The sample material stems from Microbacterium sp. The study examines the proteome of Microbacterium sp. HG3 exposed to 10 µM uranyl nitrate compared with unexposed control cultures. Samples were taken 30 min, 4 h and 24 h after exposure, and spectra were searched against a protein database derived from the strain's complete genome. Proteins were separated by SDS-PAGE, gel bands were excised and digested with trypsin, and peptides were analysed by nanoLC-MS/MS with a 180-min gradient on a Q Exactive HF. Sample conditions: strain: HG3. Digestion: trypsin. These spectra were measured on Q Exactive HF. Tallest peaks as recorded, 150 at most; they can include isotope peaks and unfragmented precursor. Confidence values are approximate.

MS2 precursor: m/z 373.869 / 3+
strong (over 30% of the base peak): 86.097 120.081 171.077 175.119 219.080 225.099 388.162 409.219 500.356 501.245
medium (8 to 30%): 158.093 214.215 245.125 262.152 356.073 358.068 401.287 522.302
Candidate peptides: {"SHYLPLFSR": 0.99}
Modifications: none; Molecular formula: C53H78N14O13; Calculated mass: 1118.5873 Da; Cleavages seen: 7 of 8; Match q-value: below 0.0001
What each peak is:
175.119 → y1
262.152 → y2
409.219 → y3
522.302 → y4
225.099 → b2
388.162 → b3
501.245 → b4
158.093 → y1-NH3
245.125 → y2-NH3
86.097 → immonium L/I
120.081 → immonium F